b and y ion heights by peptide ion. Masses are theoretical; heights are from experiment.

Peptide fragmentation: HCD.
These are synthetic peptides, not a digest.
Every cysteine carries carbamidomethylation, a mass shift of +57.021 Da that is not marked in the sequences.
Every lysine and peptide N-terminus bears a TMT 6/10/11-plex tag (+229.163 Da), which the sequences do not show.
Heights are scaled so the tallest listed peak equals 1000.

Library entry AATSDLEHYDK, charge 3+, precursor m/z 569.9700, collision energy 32
m/z = 301.207; relInt = 40; annotation = b1 / m/z = 372.244; relInt = 30; annotation = b2 / m/z = 376.276; relInt = 280; annotation = y1 /
m/z = 396.216; relInt = 790; annotation = y4^2+ / m/z = 460.737; relInt = 100; annotation = y5^2+ / m/z = 473.292; relInt = 40; annotation = b3 /
m/z = 491.303; relInt = 590; annotation = y2 / m/z = 517.279; relInt = 170; annotation = y6^2+ / m/z = 527.772; relInt = 510; annotation = b8^2+ /
m/z = 560.324; relInt = 40; annotation = b4 / m/z = 609.304; relInt = 100; annotation = b9^2+ / m/z = 618.309; relInt = 20; annotation = y8^2+ /
m/z = 654.366; relInt = 1000; annotation = y3 / m/z = 666.817; relInt = 120; annotation = b10^2+ / m/z = 675.351; relInt = 770; annotation = b5 /
m/z = 704.351; relInt = 50; annotation = y10^2+ / m/z = 788.435; relInt = 290; annotation = b6 / m/z = 791.425; relInt = 240; annotation = y4 /
m/z = 917.478; relInt = 990; annotation = b7 / m/z = 920.468; relInt = 50; annotation = y5

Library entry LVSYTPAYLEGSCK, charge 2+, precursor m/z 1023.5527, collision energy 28
m/z = 343.254; relInt = 570; annotation = b1 / m/z = 376.276; relInt = 140; annotation = y1 / m/z = 442.323; relInt = 610; annotation = b2 /
m/z = 529.355; relInt = 310; annotation = b3 / m/z = 536.306; relInt = 130; annotation = y2 / m/z = 623.338; relInt = 70; annotation = y3 /
m/z = 627.323; relInt = 60; annotation = y9^2+ / m/z = 677.847; relInt = 30; annotation = y10^2+ / m/z = 680.360; relInt = 370; annotation = y4 /
m/z = 692.418; relInt = 410; annotation = b4 / m/z = 793.466; relInt = 1000; annotation = b5 / m/z = 809.402; relInt = 190; annotation = y5 /
m/z = 852.429; relInt = 10; annotation = y13^2+ / m/z = 922.487; relInt = 190; annotation = y6 / m/z = 961.556; relInt = 80; annotation = b7 /
m/z = 1085.550; relInt = 110; annotation = y7 / m/z = 1124.619; relInt = 100; annotation = b8 / m/z = 1156.587; relInt = 40; annotation = y8 /
m/z = 1237.703; relInt = 70; annotation = b9 / m/z = 1253.640; relInt = 800; annotation = y9 / m/z = 1354.687; relInt = 260; annotation = y10 /
m/z = 1366.746; relInt = 100; annotation = b10 / m/z = 1423.767; relInt = 20; annotation = b11 / m/z = 1510.799; relInt = 20; annotation = b12 /
m/z = 1517.751; relInt = 90; annotation = y11 / m/z = 1604.783; relInt = 170; annotation = y12 / m/z = 1670.830; relInt = 20; annotation = b13 /
m/z = 1703.851; relInt = 90; annotation = y13

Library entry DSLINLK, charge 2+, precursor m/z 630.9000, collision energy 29
m/z = 345.197; relInt = 1000; annotation = b1 / m/z = 376.276; relInt = 760; annotation = y1 / m/z = 432.229; relInt = 350; annotation = b2 /
m/z = 489.360; relInt = 340; annotation = y2 / m/z = 545.313; relInt = 680; annotation = b3 / m/z = 603.403; relInt = 910; annotation = y3 /
m/z = 658.397; relInt = 790; annotation = b4 / m/z = 716.487; relInt = 560; annotation = y4 / m/z = 772.440; relInt = 360; annotation = b5 /
m/z = 829.571; relInt = 220; annotation = y5 / m/z = 885.524; relInt = 320; annotation = b6 / m/z = 916.603; relInt = 620; annotation = y6